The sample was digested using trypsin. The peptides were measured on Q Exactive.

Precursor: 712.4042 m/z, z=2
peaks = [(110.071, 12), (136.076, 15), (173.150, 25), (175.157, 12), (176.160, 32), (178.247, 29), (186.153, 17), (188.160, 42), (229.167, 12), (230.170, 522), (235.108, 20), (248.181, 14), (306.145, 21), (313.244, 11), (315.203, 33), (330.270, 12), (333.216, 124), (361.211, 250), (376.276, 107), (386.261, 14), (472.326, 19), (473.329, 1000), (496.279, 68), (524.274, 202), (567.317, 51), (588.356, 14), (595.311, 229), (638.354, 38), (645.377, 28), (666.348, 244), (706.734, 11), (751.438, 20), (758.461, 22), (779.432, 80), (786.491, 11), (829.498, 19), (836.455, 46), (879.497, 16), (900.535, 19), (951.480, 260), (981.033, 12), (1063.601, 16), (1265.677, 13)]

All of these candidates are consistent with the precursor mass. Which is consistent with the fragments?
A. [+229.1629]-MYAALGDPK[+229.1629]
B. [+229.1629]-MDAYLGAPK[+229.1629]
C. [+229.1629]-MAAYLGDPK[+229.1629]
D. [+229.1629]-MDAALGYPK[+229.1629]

A; [+229.1629]-MYAALGDPK[+229.1629]. Matched b and y ions: 15 for A, 5 for B, 11 for C and 5 for D.

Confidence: very high
Explained peaks: 136.076 imm(Y); 230.170 whole tag; 235.108 internal YA; 306.145 internal YAA; 333.216 a1; 361.211 b1; 376.276 y1; 473.329 y2; 496.279 a2; 524.274 b2; 567.317 a3; 588.356 y3; 595.311 b3; 638.354 a4; 645.377 y4; 666.348 b4; 751.438 a5; 758.461 y5; 779.432 b5; 829.498 y6; 836.455 b6; 900.535 y7; 951.480 b7; 1063.601 y8